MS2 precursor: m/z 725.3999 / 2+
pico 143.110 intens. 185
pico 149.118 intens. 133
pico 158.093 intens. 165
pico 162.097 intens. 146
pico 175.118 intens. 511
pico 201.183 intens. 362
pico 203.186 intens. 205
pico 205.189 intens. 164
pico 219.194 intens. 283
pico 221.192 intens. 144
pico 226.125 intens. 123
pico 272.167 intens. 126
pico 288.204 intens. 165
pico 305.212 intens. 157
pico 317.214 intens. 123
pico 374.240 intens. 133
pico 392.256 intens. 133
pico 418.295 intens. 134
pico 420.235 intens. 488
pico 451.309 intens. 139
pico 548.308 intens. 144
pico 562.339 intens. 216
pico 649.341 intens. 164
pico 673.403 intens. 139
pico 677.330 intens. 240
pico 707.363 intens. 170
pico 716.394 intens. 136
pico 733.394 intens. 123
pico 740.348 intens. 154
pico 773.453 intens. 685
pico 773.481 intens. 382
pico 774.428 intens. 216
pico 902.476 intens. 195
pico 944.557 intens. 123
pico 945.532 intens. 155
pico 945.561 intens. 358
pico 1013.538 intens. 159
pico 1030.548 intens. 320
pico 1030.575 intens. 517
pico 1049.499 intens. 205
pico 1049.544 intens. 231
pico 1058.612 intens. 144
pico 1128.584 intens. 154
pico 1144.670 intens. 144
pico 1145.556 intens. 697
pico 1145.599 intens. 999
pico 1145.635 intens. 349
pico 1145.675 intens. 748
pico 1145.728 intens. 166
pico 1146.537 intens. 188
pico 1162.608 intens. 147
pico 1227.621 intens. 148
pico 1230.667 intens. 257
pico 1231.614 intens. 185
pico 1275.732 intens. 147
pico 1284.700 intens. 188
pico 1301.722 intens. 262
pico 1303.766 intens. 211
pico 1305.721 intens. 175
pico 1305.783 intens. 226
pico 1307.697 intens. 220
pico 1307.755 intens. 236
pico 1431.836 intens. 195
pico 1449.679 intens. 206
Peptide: [iTRAQ8plex]-DQEPGAFIIR (98%)
Modifications: an iTRAQ 8-plex tag on the N-terminus; Theoretical neutral mass: 1448.7930 Da; Precursor mass error: -5.4 ppm; Explained intensity: 31%; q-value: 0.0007; Source protein: Tensin 1 (TNS1, A0ABI7Y9K7)
What each peak is:
| m/z | ion |
|---|---|
| 158.093 | y1-NH3 |
| 175.118 | y1 |
| 288.204 | y2 |
| 305.212 | cleaved tag |
| 374.240 | internal FII |
| 420.235 | b1 |
| 548.308 | b2 |
| 649.341 | a3 |
| 677.330 | b3 |
| 716.394 | precursor-H2O²⁺ |
| 773.453 | y7 |
| 1013.538 | y9-NH3 |
| 1030.575 | y9 |
| 1145.599 | b8-NH3 |
| 1162.608 | b8 |

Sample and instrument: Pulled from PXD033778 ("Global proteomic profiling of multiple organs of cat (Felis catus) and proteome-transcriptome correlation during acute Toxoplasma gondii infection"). Sample: Felis catus. Protein digestion was performed with trypsin. The mass spectrometer used for acquisition was TripleTOF 5600.